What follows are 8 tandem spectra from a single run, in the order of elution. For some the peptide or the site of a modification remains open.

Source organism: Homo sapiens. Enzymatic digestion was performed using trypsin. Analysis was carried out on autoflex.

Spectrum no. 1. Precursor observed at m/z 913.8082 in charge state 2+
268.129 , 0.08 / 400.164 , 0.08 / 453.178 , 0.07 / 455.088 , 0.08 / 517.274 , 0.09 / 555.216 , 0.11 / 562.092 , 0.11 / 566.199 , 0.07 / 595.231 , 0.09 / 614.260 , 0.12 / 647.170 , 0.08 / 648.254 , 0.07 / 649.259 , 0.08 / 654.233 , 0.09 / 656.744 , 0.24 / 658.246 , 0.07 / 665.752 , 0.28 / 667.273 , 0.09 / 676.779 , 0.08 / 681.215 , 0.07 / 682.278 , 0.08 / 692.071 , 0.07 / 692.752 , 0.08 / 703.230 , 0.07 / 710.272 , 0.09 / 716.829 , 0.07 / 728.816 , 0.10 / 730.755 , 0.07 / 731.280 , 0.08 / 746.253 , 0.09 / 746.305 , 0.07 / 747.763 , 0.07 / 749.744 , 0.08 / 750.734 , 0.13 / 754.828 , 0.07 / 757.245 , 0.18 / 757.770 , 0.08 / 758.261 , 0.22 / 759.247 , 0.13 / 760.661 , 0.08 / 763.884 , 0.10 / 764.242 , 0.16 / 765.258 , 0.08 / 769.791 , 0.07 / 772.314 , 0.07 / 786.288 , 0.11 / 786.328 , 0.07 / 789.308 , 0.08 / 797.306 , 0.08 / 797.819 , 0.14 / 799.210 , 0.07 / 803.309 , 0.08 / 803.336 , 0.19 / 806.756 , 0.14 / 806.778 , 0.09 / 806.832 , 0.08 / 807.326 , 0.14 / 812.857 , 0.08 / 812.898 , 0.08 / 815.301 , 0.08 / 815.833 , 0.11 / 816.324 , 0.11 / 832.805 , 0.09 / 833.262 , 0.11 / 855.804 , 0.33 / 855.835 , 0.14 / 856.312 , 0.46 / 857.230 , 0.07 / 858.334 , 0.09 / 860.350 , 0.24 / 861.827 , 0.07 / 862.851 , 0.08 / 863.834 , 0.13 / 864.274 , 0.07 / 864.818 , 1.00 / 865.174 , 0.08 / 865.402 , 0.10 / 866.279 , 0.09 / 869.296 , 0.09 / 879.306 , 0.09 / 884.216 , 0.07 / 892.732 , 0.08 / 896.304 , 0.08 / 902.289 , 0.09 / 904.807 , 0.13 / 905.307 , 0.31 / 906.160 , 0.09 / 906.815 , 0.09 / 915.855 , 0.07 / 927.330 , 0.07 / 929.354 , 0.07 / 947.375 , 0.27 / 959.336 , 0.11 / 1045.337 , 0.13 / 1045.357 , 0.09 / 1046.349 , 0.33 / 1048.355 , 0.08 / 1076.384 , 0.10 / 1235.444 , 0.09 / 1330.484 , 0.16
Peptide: VDDS(ph)PSTSGGSS(ph)DGDQR (75%); alternatively VDDS(ph)PSTSGGS(ph)SDGDQR (20%)
The doubt is over which residue is modified.
Measured neutral mass: 1825.602 Da
Ion assignments under the best match: 656.744 y13-H2O++, 665.752 y13++, 681.215 b6, 746.305 y7-H3PO4, 757.245 y6, 757.770 y15-H3PO4++, 764.242 b7-H2O, 803.336 y8-H3PO4, 806.756 y15++, 815.301 y16-H3PO4++, 860.350 y9-H3PO4, 864.274 y16++, 864.818 p-H3PO4++, 869.296 b8, 904.807 p-H2O++, 905.307 p-NH3++, 947.375 y10-H3PO4, 1045.357 y10, 1330.484 y13

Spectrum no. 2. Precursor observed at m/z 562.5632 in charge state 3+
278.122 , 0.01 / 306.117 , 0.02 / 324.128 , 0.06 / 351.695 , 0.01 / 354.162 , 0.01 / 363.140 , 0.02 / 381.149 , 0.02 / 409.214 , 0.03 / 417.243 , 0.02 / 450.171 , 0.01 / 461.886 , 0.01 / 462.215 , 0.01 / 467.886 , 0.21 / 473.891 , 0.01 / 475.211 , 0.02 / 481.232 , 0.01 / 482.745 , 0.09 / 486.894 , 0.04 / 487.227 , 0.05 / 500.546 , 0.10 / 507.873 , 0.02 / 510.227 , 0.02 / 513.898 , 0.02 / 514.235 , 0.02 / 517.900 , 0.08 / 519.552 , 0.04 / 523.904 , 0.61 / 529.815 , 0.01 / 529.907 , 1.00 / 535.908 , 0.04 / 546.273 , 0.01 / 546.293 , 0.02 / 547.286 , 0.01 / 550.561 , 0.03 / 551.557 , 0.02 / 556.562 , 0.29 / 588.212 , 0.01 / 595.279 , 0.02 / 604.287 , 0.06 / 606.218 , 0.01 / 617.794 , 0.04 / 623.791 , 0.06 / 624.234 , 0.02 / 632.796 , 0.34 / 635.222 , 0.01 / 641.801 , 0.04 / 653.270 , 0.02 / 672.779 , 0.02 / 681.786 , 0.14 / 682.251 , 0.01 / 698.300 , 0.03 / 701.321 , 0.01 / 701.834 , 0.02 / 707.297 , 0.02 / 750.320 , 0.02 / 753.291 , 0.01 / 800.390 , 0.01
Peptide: EGHGS(ph)SSFDRELER (45%); alternatively EGHGSS(ph)SFDRELER (30%); alternatively EGHGSSS(ph)FDRELER (25%)
The doubt is over which residue is modified.
Measured neutral mass: 1684.668 Da
Ion assignments under the best match: 306.117 b3-H2O, 324.128 b3, 351.695 y5++, 363.140 b4-H2O, 381.149 b4, 409.214 y6++, 417.243 y3, 450.171 b5-H3PO4, 482.745 y7++, 500.546 y12+++, 519.552 y13+++, 529.907 p-H3PO4+++, 546.293 y4, 556.562 p-H2O+++, 604.287 y10-H3PO4++, 624.234 b7-H3PO4, 632.796 y11-H3PO4++, 635.222 b11++, 653.270 y10++, 672.779 y11-H2O++, 681.786 y11++, 701.321 y12-H3PO4++, 707.297 b13-H3PO4++, 750.320 y12++, 800.390 y6-NH3

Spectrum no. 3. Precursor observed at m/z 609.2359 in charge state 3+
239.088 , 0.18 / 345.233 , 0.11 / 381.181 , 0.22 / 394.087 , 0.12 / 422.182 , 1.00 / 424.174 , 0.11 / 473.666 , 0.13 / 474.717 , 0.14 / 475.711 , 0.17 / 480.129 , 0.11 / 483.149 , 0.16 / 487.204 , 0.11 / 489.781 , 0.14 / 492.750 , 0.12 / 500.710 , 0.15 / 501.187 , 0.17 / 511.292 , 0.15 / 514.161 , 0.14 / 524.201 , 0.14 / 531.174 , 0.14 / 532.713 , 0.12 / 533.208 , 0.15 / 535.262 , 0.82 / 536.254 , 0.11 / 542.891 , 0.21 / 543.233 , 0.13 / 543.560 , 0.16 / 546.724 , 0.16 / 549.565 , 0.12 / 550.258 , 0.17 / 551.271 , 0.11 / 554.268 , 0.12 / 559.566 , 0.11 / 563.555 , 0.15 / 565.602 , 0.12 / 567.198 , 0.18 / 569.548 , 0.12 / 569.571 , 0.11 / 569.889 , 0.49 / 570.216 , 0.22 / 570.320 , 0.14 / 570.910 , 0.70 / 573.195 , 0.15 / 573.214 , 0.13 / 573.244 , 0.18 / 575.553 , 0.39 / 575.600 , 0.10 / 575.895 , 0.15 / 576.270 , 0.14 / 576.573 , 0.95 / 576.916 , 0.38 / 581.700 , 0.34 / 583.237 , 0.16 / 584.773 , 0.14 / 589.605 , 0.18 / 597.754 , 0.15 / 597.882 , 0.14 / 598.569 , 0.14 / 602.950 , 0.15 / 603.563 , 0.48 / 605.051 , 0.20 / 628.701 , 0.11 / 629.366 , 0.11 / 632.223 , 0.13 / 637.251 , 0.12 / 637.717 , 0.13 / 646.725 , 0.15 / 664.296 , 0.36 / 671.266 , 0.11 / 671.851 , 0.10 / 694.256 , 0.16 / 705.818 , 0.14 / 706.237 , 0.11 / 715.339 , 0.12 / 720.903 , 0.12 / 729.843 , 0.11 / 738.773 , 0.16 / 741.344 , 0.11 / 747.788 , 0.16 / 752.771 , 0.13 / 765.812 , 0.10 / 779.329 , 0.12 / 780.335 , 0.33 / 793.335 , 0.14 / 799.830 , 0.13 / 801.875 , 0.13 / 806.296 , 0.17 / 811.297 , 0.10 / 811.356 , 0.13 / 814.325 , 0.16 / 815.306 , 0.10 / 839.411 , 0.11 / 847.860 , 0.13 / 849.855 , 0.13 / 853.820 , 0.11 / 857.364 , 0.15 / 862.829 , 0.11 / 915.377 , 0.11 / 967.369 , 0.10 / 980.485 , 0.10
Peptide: TPSLHDS(ph)DNDELSC(cam)R (45%); alternatively TPS(ph)LHDSDNDELSC(cam)R (25%); alternatively T(ph)PSLHDSDNDELSC(cam)R (20%)
The doubt is over which residue is modified.
Measured neutral mass: 1824.686 Da
Ion assignments under the best match: 422.182 y3, 524.201 b9++, 532.713 b10-H3PO4++, 535.262 y4, 550.258 internal PSLHD, 573.195 b10-NH3++, 575.553 y14+++, 576.573 p-H3PO4+++, 581.700 b10++, 603.563 p-NH3+++, 637.717 b11-NH3++, 664.296 y5, 694.256 b12-NH3++, 779.329 y6, 853.820 y14-H2O++, 862.829 y14++

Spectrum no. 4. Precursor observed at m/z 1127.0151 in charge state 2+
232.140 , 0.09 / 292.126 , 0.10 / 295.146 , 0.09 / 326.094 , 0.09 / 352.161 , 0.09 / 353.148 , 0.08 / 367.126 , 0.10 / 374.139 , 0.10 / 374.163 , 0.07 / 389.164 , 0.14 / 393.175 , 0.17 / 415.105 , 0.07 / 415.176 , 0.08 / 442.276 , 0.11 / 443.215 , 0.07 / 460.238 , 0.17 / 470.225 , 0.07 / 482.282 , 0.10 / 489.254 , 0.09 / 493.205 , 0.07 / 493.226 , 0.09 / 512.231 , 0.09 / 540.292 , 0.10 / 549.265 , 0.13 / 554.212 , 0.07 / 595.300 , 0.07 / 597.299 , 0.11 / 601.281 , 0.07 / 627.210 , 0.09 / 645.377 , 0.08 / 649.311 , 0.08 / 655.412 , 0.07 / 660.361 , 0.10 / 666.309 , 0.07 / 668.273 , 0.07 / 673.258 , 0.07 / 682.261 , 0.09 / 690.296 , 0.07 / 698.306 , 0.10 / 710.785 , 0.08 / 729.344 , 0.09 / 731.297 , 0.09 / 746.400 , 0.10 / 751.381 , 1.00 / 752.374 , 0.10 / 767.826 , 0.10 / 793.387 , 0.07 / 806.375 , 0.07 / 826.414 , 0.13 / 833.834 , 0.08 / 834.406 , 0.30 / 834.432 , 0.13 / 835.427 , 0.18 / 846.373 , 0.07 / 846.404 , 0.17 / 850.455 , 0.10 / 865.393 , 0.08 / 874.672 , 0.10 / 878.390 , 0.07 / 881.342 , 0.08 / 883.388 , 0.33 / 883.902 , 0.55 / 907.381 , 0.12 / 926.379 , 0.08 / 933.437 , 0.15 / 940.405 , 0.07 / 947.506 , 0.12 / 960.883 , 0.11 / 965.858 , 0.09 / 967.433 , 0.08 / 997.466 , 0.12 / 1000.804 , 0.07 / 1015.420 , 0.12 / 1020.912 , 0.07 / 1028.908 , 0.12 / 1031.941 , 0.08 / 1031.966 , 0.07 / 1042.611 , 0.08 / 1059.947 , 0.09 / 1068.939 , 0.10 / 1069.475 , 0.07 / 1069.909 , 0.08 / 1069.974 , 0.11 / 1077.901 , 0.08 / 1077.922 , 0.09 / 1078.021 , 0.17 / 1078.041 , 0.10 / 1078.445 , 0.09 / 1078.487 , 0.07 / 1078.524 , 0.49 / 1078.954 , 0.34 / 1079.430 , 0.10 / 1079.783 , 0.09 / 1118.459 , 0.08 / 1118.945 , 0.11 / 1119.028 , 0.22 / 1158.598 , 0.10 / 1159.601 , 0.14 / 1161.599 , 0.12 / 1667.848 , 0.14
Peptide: ATSEVPGSQAS(ph)PNPVPGDGLHR (95%); alternatively ATSEVPGS(ph)QASPNPVPGDGLHR (5%)
The doubt is over which residue is modified.
Modifications: phosphorylation on S11
Error: -2.9 ppm
Intensity explained: 28%
Measured neutral mass: 2252.016 Da
Ion assignments under the best match: 295.146 y2-NH3, 389.164 b4, 470.225 b5-H2O, 482.282 y4, 597.299 y5, 690.296 y13-NH3++, 729.344 b8, 751.381 y7, 806.375 y15++, 834.406 y17-H3PO4++, 850.455 y8, 883.388 y17++, 947.506 y9, 997.466 y19++, 1031.966 y20-H2O++, 1078.021 p-H3PO4++, 1158.598 y11, 1159.601 y11 iso1, 1667.848 y17-H3PO4

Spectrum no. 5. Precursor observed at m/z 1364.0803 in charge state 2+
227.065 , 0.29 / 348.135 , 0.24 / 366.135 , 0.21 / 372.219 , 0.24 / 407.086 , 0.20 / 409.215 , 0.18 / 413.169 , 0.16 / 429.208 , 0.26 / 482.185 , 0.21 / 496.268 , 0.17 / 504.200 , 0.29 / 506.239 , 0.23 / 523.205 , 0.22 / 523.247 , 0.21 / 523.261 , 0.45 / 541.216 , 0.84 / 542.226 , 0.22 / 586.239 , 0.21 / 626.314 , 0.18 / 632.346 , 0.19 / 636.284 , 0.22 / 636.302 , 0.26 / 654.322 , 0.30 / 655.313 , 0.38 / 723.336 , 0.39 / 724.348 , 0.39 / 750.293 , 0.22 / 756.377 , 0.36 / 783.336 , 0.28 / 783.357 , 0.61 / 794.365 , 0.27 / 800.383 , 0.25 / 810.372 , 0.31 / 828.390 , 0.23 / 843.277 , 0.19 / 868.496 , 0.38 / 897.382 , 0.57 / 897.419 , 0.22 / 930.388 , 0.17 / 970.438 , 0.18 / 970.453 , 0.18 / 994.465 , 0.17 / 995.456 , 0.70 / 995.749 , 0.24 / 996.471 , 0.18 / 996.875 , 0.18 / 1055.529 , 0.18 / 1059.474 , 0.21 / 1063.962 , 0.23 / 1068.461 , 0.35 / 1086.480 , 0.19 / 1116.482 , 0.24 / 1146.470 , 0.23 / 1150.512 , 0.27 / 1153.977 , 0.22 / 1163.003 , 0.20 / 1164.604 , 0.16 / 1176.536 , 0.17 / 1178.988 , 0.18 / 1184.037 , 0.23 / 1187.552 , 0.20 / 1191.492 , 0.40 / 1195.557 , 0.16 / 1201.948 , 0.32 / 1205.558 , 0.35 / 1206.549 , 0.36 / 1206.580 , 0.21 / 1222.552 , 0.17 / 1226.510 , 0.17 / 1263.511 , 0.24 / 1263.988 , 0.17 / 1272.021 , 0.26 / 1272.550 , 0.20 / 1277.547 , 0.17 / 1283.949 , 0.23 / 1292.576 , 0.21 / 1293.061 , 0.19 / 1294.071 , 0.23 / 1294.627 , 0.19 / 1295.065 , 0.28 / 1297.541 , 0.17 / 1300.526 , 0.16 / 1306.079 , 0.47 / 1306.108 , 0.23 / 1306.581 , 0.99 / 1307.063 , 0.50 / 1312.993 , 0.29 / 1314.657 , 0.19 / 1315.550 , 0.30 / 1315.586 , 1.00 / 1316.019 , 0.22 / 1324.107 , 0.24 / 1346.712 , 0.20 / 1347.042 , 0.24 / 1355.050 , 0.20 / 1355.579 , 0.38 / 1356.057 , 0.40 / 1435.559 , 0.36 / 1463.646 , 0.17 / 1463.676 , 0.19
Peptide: SVC(cam)GHLENTS(ph)VGNSPNPSSAENSFR (75%); alternatively SVC(cam)GHLENT(ph)SVGNSPNPSSAENSFR (20%)
The doubt is over which residue is modified.
Measured neutral mass: 2726.146 Da
Ion assignments under the best match: 409.215 y3, 506.239 y4-NH3, 523.205 b5-H2O, 523.261 y4, 541.216 b5, 636.284 b6-H2O, 723.336 y6, 783.336 b7, 810.372 y7, 897.382 b8, 994.465 y9, 1153.977 y21-NH3++, 1187.552 y11-H2O, 1205.558 y11, 1292.576 y12, 1355.050 p-H2O++, 1355.579 p-NH3++, 1435.559 b13, 1463.646 y14

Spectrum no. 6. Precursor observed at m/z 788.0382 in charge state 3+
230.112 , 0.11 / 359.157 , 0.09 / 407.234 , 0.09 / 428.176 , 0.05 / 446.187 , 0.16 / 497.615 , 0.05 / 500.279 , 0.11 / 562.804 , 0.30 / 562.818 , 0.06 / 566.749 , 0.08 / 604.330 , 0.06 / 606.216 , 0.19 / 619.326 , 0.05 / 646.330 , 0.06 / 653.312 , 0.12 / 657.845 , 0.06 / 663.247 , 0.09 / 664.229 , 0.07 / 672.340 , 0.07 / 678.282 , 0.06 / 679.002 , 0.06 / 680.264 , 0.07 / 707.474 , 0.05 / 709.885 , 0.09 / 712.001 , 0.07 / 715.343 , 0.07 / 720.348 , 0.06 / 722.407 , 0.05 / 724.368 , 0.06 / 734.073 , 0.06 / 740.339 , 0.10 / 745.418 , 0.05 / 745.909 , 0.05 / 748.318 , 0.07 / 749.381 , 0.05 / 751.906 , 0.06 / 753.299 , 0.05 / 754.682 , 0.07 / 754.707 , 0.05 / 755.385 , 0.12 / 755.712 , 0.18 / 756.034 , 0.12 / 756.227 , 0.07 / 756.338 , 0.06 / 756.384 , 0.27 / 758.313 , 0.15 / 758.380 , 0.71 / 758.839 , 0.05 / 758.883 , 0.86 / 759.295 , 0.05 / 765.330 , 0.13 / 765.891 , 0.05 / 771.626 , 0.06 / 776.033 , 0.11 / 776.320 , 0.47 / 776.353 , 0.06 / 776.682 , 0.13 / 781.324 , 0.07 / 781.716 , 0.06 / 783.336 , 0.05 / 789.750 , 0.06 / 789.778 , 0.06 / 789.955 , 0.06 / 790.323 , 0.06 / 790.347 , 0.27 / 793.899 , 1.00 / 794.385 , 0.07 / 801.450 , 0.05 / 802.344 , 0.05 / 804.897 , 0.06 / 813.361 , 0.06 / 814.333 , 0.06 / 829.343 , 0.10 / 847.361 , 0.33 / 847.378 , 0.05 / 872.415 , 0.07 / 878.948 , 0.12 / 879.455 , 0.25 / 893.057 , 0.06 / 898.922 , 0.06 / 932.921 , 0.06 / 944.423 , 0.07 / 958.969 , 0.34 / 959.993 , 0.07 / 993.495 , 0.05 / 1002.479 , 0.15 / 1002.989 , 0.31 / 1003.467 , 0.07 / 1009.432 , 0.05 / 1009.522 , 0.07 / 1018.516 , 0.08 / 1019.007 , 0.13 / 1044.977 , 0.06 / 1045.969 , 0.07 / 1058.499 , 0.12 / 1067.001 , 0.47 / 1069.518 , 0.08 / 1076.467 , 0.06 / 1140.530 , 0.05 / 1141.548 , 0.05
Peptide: TQESC(cam)GIAPLT(ph)PSQSPKPEVR (80%); alternatively TQESC(cam)GIAPLTPSQS(ph)PKPEVR (15%)
The doubt is over which residue is modified.
Measured neutral mass: 2361.093 Da
Ion assignments under the best match: 230.112 b2, 359.157 b3, 428.176 b4-H2O, 446.187 b4, 500.279 y4, 562.804 y10++, 604.330 y11-H3PO4++, 606.216 b5, 653.312 y11++, 663.247 b6, 749.381 y13-H2O++, 755.385 p-H3PO4+++, 758.313 b7-H2O, 758.380 y13++, 758.883 y13++ iso1, 759.295 b7-NH3, 776.320 b7, 793.899 y14++, 801.450 y15-H3PO4++, 829.343 b8-H2O, 847.361 b8, 878.948 y16++, 879.455 y16++ iso1, 944.423 b9, 958.969 y17++, 993.495 y18-H2O++, 1002.479 y18++, 1002.989 y18++ iso1, 1044.977 b19++, 1058.499 y19-NH3++, 1067.001 y19++, 1140.530 b11-H3PO4

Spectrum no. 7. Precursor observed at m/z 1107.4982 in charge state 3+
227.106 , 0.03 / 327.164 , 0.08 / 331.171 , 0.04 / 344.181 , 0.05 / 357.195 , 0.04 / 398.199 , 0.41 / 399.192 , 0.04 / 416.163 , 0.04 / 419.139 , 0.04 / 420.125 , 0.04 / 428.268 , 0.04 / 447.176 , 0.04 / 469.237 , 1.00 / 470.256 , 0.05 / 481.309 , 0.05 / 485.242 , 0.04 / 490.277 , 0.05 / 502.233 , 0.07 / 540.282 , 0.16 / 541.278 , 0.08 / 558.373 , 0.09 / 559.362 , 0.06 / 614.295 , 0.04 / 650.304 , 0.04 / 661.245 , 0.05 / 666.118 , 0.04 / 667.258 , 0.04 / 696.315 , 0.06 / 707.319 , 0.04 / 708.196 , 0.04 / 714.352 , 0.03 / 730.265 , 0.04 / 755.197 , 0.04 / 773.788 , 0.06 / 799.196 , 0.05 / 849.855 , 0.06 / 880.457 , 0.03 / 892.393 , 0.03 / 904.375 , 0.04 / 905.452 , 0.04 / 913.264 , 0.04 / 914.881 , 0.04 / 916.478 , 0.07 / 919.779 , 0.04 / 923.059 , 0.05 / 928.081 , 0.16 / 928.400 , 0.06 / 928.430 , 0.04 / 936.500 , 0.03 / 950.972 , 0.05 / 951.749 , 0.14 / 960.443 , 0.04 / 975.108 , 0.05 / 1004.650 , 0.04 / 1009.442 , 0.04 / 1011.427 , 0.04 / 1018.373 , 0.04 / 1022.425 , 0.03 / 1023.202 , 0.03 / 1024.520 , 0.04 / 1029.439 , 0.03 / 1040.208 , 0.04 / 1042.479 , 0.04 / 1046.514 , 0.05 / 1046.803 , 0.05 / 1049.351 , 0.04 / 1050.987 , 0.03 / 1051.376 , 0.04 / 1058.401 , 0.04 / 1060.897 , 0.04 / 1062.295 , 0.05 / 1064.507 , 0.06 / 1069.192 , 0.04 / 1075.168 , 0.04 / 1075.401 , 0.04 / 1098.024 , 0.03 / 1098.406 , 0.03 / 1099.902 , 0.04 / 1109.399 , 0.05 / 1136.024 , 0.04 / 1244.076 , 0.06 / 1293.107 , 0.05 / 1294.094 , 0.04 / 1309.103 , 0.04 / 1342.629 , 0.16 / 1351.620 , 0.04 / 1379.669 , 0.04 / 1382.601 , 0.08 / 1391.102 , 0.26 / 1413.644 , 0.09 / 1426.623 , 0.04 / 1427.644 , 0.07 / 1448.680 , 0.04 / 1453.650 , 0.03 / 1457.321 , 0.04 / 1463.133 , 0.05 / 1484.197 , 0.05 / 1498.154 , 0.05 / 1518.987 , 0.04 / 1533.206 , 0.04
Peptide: (ac)-AAAAAAAPSGGGGGGEEERLEEKS(ph)EDQDLQGLK (85%); alternatively (ac)-AAAAAAAPS(ph)GGGGGGEEERLEEKSEDQDLQGLK (5%)
The doubt is over which residue is modified.
Modifications: acetylation on the N-terminus and phosphorylation on S24
Error: -3.4 ppm
Intensity explained: 35%
Measured neutral mass: 3319.473 Da
Ion assignments under the best match: 327.164 b4, 398.199 b5, 469.237 b6, 540.282 b7, 916.478 y8, 1136.024 y20-H3PO4++, 1382.601 y26-NH3++, 1391.102 y26++, 1426.623 y27++, 1448.680 y29-H3PO4++, 1453.650 b30-H3PO4++, 1484.197 y30-H3PO4++

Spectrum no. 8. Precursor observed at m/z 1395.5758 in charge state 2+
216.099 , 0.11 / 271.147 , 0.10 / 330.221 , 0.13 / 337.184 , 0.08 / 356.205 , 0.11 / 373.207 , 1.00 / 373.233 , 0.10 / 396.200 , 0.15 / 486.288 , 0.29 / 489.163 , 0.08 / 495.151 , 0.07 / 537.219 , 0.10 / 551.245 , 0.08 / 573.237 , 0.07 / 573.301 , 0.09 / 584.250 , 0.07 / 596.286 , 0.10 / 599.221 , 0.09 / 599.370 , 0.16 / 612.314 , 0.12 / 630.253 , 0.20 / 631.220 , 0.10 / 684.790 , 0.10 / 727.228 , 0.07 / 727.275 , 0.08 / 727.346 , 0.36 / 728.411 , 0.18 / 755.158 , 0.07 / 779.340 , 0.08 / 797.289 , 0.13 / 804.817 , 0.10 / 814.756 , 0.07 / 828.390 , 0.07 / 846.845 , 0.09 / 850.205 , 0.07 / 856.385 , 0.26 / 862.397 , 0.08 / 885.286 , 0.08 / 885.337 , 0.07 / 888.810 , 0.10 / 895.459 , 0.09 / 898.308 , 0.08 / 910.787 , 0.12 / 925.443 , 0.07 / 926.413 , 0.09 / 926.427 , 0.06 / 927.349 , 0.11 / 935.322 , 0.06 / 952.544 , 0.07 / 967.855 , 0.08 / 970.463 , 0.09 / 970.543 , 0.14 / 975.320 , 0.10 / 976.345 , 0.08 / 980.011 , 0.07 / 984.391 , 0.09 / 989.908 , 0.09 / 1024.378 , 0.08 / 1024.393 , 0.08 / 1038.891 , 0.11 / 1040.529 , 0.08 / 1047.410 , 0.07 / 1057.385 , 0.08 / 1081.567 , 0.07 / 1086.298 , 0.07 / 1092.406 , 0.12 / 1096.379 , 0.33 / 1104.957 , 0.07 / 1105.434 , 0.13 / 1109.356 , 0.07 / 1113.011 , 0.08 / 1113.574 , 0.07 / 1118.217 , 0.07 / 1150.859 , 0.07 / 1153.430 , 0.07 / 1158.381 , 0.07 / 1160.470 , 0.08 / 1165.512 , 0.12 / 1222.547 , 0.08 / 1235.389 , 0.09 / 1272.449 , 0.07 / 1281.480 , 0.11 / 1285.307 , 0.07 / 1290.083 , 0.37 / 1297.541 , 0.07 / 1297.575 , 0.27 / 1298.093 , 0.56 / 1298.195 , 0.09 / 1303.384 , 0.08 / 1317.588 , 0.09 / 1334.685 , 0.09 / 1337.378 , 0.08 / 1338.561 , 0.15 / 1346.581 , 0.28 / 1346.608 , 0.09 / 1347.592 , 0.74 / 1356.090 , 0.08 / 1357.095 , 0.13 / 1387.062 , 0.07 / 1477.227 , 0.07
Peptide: RAQGQADES(ph)S(ph)ENEEEEIELIPEK (99%)
Modifications: phosphorylation on S9 and phosphorylation on S10
Error: +1.9 ppm
Intensity explained: 34%
Measured neutral mass: 2789.137 Da
Ion assignments: 356.205 b3, 373.207 y3, 396.200 b4-NH3, 486.288 y4, 599.370 y5, 612.314 b6, 727.346 b7, 728.411 y6, 797.289 b14-H3PO4++, 828.390 a8, 856.385 b8, 910.787 b15++, 952.544 y8-H2O, 970.543 y8, 975.320 b16++, 1047.410 b18-H3PO4++, 1081.567 y9-H2O, 1092.406 b10-H3PO4, 1096.379 b18++, 1160.470 b20-H3PO4++, 1346.581 p-H3PO4++, 1387.062 p-NH3++